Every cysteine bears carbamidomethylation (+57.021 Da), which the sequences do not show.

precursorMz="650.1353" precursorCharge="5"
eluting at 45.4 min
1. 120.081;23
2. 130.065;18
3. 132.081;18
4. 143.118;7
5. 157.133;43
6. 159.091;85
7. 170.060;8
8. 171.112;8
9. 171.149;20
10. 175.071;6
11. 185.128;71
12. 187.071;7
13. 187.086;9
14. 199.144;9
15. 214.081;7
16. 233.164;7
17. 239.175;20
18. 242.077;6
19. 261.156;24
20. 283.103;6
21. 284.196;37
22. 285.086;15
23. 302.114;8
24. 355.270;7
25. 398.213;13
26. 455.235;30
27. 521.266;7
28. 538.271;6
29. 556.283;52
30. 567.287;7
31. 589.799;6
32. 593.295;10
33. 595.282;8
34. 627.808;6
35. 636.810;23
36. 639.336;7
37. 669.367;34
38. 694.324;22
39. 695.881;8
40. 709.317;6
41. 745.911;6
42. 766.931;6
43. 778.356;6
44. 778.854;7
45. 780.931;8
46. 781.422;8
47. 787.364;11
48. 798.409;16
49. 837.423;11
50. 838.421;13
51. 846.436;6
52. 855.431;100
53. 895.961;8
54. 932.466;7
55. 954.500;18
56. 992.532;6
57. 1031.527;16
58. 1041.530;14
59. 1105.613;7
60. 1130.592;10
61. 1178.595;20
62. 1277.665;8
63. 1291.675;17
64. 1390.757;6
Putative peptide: IAVVGEGREKFGAVFLWDSGSSVGEITGHNK
ID confidence: high, 99%
PTMs: none; Elemental formula: C145H224N40O45; Theoretical neutral mass: 3245.6469 Da; Mass error: -2.1 ppm; Cleavages seen: 16 of 30; Protein match: WD repeat-containing protein 1 (WDR1, O75083); Precursor neutral mass: 3245.640 Da
Fragment matches: 120.081 [imm(F)]; 143.118 [internal AV-CO]; 157.133 [a2]; 159.091 [imm(W)]; 171.112 [internal AV]; 171.149 [internal VV-CO]; 175.071 [internal SS]; 185.128 [b2]; 187.071 [internal GE]; 199.144 [internal VV]; 261.156 [y2]; 284.196 [b3]; 302.114 [internal WD]; 398.213 [y3]; 455.235 [y4]; 521.266 [y10++]; 538.271 [y5-H2O]; 556.283 [y5]; 593.295 [y12++]; 627.808 [y13-H2O++]; 636.810 [y13++]; 669.367 [y6]; 694.324 [y14++]; 778.356 [y15-H2O++]; 778.854 [y15-NH3++]; 780.931 [b15++]; 787.364 [y15++]; 798.409 [y7]; 837.423 [y8-H2O]; 855.431 [y8]; 954.500 [y9]; 1041.530 [y10]

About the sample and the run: The analysed material came from Homo sapiens. Digestion of the proteins employed trypsin. Ion dissociation was performed by HCD.